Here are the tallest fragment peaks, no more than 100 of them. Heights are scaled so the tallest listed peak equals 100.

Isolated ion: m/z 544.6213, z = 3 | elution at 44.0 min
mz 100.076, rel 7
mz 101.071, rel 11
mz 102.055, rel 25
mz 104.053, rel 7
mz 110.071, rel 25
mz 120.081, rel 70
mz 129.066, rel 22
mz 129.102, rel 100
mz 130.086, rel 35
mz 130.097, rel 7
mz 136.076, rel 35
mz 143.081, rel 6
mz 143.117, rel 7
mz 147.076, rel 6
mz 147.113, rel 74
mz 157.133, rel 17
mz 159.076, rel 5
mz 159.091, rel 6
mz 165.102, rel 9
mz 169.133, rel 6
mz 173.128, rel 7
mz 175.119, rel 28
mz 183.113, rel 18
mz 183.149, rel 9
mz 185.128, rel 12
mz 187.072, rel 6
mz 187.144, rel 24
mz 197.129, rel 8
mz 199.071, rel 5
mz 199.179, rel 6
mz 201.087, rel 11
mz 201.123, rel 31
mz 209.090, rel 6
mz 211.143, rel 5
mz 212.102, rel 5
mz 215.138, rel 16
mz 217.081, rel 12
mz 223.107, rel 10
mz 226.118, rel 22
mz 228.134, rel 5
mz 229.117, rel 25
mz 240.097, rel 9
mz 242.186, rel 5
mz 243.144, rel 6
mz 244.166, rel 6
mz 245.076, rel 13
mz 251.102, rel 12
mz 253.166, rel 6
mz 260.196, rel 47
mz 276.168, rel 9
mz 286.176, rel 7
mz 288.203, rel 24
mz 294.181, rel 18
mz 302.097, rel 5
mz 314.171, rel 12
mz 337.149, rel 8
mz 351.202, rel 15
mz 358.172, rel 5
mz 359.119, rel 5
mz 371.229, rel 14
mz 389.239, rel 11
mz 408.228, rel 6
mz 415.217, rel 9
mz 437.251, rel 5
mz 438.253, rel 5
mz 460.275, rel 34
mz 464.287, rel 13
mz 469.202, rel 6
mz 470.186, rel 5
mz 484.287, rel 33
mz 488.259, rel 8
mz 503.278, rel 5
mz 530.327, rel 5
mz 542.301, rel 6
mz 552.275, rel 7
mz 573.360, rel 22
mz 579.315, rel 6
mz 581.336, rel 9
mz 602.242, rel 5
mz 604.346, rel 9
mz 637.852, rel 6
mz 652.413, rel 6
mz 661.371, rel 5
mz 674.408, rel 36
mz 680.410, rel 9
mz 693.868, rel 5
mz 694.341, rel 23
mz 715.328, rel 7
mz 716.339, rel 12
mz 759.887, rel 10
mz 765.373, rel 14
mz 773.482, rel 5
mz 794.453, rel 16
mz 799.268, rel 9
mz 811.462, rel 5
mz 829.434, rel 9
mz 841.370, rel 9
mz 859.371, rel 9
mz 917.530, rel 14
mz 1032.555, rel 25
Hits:
  IDENKDGSVTLAELK, probability 0.99
PTMs: none | Formula: C69H118N18O27 | Intensity explained: 41% | Bond coverage: 12 of 14 | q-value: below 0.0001 | From protein: Reticulocalbin-3 (scf, Q9W0H8) | Residues: 88-102 | Measured neutral mass: 1630.842 Da
Assigned peaks: 147.113 [y1]; 260.196 [y2]; 389.239 [y3]; 460.275 [y4]; 573.360 [y5]; 674.408 [y6]; 773.482 [y7]; 917.530 [y9]; 1032.555 [y10]; 637.852 [y12++]; 759.887 [y14++]; 229.117 [b2]; 715.328 [b6]; 859.371 [b8]; 129.102 [y1-H2O]; 130.086 [y1-NH3]; 242.186 [y2-H2O]; 371.229 [y3-H2O]; 841.370 [b8-H2O]; 201.123 [a2]; 286.176 [int. TLA]; 314.171 [int. LAE]; 358.172 [int. NKD]; 359.119 [int. DEN]; 415.217 [int. TLAE]; 102.055 [imm. E]

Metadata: Biological source: Drosophila melanogaster. Proteolysis: trypsin. Run on Q Exactive, fragmented with HCD.